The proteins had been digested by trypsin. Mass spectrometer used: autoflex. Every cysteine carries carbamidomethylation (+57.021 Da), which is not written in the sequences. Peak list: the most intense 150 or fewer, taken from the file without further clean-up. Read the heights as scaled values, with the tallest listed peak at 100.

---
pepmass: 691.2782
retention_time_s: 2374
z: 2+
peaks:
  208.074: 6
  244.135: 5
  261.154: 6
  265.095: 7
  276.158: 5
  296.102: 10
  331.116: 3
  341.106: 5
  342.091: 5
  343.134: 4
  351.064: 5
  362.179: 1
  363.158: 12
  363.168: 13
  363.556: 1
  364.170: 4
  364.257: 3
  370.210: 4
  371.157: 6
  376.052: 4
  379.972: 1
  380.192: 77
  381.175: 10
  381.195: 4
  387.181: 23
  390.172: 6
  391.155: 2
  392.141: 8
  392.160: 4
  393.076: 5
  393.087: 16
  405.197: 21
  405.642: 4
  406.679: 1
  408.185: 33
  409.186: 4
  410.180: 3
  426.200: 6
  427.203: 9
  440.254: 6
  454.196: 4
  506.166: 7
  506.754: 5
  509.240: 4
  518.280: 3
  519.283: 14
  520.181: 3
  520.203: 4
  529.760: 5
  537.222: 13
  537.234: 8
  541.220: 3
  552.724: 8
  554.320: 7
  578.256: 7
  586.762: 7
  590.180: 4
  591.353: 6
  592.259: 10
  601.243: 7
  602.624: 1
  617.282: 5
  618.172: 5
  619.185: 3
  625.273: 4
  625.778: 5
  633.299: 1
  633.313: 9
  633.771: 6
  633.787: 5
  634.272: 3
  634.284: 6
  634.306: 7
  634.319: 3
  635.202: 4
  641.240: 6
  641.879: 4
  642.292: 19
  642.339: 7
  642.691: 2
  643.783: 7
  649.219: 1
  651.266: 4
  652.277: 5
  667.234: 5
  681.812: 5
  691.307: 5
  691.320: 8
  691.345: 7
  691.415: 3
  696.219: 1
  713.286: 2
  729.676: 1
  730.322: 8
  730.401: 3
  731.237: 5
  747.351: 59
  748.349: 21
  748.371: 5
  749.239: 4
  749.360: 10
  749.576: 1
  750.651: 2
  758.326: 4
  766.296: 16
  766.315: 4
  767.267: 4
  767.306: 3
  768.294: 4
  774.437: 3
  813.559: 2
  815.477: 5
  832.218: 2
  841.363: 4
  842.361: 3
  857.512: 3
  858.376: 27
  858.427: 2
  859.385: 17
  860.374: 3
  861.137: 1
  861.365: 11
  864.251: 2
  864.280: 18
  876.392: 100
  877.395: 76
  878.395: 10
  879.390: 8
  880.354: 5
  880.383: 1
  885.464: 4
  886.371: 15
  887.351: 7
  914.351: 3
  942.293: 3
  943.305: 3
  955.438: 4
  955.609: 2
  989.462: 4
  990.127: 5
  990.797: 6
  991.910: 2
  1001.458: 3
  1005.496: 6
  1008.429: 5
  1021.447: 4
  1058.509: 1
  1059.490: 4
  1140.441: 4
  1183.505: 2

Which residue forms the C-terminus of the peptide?
Lysine (K).

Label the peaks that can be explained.
208.074  b2-H2O
276.158  y2
376.052  b3-NH3
387.181  y3-H2O
393.076  b3
405.197  y3
408.185  b4-H3PO4
409.186  b4-H3PO4 iso1
506.166  b4
518.280  y4
529.760  y9-H3PO4 2+
537.234  b5-H3PO4
586.762  y10-H3PO4 2+
618.172  b5-NH3
633.313  y5
635.202  b5
642.292  prec-H3PO4 2+
651.266  b6-H3PO4
730.322  y6-NH3
731.237  b6-H2O
747.351  y6
748.349  y6 iso1
749.239  b6
766.296  b7-H3PO4
767.306  b7-H3PO4 iso1
858.376  y7-H2O
859.385  y7-H2O iso1
864.280  b7
876.392  y7
877.395  y7 iso1
878.395  y7 iso2
879.390  y7 iso3
989.462  y8
1008.429  b9-H3PO4
1058.509  y9-H3PO4

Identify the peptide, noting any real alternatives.
(pyro)-QNS(ph)IENDIEEK
Certainty: near certain

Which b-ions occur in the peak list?
b3, b4, b5, b6 and b7.